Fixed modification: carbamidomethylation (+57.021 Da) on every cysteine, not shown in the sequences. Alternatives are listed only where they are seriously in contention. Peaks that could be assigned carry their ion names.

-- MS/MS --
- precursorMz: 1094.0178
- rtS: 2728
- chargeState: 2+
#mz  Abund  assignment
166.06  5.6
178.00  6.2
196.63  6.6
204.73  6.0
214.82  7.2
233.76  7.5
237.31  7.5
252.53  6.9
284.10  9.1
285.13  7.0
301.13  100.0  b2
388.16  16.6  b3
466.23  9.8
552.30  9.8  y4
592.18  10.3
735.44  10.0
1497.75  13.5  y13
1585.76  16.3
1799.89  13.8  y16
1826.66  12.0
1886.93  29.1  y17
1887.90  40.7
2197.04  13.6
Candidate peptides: {"YHSSQSGDELTSLTEYLTR": "weak, 60%", "other": "weak, 40%"}

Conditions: Derived from Salmo salar. Sample conditions: material: skin mucus; time: 7 weeks of feeding. Peptides were produced with trypsin as the protease. Fragmentation by HCD; spectra measured on Q Exactive.